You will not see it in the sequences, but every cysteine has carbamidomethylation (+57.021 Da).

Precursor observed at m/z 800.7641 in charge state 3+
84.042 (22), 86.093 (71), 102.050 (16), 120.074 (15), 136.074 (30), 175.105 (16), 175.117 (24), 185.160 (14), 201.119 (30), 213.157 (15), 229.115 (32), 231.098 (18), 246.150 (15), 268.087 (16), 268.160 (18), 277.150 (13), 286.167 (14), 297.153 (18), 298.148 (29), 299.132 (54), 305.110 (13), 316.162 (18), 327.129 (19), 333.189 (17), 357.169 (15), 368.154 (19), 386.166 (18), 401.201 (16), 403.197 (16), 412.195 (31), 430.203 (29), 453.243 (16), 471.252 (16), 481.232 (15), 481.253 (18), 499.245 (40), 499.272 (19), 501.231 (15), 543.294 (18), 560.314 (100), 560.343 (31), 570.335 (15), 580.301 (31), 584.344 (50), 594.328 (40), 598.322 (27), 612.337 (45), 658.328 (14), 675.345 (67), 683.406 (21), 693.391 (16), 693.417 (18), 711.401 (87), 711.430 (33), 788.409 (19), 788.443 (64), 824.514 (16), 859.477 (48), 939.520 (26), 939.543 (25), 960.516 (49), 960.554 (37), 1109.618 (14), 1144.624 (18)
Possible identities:
- LPSGGSIVIDSTEALTAIDINSAR (confidence 0.90)
Modified residues: none | Formula: C102H174N28O38 | Monoisotopic mass: 2399.2544 Da | Share of listed intensity explained: 44% | Backbone bonds with an ion: 11 of 23 | Stretches of unproven order: L1-S6, I9-D10, S11-E13, A14-L15, A17-I18, I20-N21, S22-A23
Labelled peaks:
y1 +R: 175.117
y3 +SA: 333.189
y5 +IN: 560.314
y6 +D: 675.345
y8 +AI: 859.477
y9 +T: 960.516
y11 +AL: 1144.624
b6: 499.245
b7 +I: 612.337
b8 +V: 711.401
b10 +ID: 939.520
y3-17: 316.162
y4-17: 430.203
y5-17: 543.294
y6-17: 658.328
b6-18: 481.232
b7-18: 594.328
b8-18: 693.391
a7: 584.344
a8: 683.406
internal PSGGS: 386.166
internal TAID: 401.201

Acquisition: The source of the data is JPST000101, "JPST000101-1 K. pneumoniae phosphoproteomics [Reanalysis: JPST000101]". Source species: Klebsiella pneumoniae. Digestion enzyme: trypsin. Instrument used: TripleTOF 5600.